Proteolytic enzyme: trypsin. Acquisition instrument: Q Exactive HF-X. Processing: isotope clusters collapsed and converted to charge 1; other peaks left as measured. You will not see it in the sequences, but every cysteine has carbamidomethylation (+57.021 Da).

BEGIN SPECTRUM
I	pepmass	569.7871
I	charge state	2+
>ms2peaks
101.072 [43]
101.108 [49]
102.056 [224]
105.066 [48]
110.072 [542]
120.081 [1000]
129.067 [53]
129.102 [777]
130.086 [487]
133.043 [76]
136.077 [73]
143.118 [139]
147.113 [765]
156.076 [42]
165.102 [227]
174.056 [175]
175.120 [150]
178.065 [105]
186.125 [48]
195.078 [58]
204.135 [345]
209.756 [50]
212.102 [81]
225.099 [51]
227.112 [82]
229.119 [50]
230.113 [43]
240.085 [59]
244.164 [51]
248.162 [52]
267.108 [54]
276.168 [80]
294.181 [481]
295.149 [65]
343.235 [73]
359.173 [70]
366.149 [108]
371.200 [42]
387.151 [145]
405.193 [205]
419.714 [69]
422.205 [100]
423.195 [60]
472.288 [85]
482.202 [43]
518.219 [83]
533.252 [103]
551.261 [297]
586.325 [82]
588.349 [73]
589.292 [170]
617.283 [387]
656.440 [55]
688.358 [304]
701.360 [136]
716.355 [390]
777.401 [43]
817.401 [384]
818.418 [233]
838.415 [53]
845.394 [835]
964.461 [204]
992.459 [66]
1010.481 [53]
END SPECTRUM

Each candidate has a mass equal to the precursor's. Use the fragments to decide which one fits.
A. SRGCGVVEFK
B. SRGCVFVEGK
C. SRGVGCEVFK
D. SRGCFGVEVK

A (SRGCGVVEFK).

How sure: confident
Matched peaks:
101.108 immonium K
102.056 immonium E
120.081 immonium F
129.102 y1-H2O
130.086 y1-NH3
133.043 immonium C(cam)
147.113 y1
227.112 b2-NH3
229.119 internal-VE
294.181 y2
419.714 y7²⁺
423.195 b8²⁺
518.219 b5
589.292 a6
617.283 b6
688.358 a7
716.355 b7
817.401 a8
838.415 y7
845.394 b8
992.459 b9